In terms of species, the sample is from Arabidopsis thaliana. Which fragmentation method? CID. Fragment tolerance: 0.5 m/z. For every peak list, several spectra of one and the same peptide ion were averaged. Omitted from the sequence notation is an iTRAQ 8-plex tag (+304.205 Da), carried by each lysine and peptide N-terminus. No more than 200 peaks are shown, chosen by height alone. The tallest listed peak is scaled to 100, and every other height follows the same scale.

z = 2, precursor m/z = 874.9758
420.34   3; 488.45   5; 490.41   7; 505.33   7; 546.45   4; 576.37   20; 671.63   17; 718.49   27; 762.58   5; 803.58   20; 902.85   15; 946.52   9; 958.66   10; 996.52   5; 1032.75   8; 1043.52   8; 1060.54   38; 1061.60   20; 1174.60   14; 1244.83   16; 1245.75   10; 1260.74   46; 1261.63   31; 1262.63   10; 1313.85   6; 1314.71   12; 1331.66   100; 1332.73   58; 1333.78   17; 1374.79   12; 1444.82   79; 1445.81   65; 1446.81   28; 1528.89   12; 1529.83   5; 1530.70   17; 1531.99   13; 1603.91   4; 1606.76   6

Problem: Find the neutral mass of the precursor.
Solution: Mass (neutral) 1747.937 Da, computed as (m/z − 1.00728) × 2.

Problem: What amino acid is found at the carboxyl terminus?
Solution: Arginine (R).

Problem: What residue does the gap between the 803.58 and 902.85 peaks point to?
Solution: It works out to 99.27, which fits valine (V) (residue mass 99.07).

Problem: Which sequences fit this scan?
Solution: LASINVENVESNR (0.99)

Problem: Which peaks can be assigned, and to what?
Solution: y4-NH3 (488.45), y4 (505.33), b3 (576.37), b4-H2O (671.63), y6 (718.49), b5 (803.58), b6 (902.85), y8 (946.52), y9-NH3 (1043.52), y9 (1060.54), y9+i (1061.60), b9 (1244.83), b9+i (1245.75), y11 (1260.74), y11+i (1261.63), y12-H2O (1313.85), y12-NH3 (1314.71), y12 (1331.66), y12+i (1332.73)

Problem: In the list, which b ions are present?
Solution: b3, b5, b6 and b9.

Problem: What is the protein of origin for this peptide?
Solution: Fructose-bisphosphate aldolase 6, cytosolic (FBA6, Q9SJQ9), residues 40 to 52.

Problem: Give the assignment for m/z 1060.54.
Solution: m/z 1060.54 represents y9, namely the last 9 residues (NVENVESNR), charge 1+.